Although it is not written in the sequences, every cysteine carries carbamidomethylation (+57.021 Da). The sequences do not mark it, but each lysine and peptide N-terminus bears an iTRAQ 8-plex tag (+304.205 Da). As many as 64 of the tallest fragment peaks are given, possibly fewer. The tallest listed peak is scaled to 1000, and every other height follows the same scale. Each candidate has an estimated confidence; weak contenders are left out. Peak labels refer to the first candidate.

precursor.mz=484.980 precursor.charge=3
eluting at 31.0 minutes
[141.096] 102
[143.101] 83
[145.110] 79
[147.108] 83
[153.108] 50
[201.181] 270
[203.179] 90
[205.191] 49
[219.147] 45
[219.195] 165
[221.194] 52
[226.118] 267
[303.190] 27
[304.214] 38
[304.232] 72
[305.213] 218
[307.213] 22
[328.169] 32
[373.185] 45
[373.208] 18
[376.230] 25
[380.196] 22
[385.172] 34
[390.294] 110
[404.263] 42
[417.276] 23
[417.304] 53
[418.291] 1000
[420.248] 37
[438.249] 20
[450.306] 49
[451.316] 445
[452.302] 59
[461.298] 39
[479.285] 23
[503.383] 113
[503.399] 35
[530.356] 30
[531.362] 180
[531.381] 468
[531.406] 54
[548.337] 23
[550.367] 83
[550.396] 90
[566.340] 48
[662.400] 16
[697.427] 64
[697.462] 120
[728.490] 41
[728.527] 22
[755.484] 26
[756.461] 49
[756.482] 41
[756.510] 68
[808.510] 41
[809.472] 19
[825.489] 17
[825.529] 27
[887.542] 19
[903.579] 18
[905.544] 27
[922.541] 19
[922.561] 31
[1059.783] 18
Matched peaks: 451.316 is y1, 550.396 is y2, 697.462 is y3, 825.529 is y4, 922.561 is y5, 418.291 is b1, 531.381 is b2, 756.482 is b4, 903.579 is b5, 808.510 is y4-NH3, 905.544 is y5-NH3, 390.294 is a1, 503.383 is a2, 728.490 is a4, 226.118 is int. PQ, 373.185 is int. PQF, 305.213 is cleaved tag
Proposed peptides: {"LLPQFVK": "99%"}
Modifications: only the fixed ones; Chemical formula: C56[13C]14H117N15[15N]2O15; Calculated mass: 1451.9325 Da; Intensity explained: 55%; Cleavages seen: 6 of 6; Neutral mass: 1451.918 Da

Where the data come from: Material from Arachis hypogaea was analysed. Recorded for this sample: run type: fraction series; material: shell; extract: high-pH reversed-phase peptide fraction; itraq channels: mixed treatment conditions. Proteolysis: trypsin. Recorded on TripleTOF 5600.